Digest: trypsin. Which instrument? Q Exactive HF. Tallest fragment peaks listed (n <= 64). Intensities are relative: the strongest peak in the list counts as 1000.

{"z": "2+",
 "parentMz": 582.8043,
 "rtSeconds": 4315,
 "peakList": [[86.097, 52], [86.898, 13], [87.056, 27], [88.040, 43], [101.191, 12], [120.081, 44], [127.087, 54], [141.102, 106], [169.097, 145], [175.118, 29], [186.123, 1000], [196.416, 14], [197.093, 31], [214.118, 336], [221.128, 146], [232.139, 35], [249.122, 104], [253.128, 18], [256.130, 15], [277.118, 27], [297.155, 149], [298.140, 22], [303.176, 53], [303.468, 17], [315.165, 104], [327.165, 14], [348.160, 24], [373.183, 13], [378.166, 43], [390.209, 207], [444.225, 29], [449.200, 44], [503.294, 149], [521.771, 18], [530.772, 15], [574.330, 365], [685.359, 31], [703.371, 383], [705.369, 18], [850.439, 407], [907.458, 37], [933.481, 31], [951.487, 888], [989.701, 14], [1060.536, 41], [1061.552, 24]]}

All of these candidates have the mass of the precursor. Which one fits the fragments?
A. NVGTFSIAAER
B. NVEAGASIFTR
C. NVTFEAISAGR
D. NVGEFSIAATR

Candidate C, NVTFEAISAGR. Number of matched b and y ions: 3 for A, 3 for B, 11 for C and 3 for D.

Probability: 0.99
What each peak is: 86.10 -> imm. L/I; 87.06 -> a1+; 120.08 -> imm. F; 175.12 -> y1+; 186.12 -> a2+; 197.09 -> b2-NH3+; 214.12 -> b2+; 221.13 -> internal-TF-CO; 232.14 -> y2+; 249.12 -> internal-TF; 277.12 -> internal-FE; 297.16 -> b3-H2O+; 298.14 -> b3-NH3+; 303.18 -> y3+; 315.17 -> b3+; 373.18 -> y4-NH3+; 378.17 -> internal-TFE; 390.21 -> y4+; 444.23 -> b4-H2O+; 449.20 -> internal-TFEA; 503.29 -> y5+; 574.33 -> y6+; 685.36 -> y7-H2O+; 703.37 -> y7+; 850.44 -> y8+; 951.49 -> y9+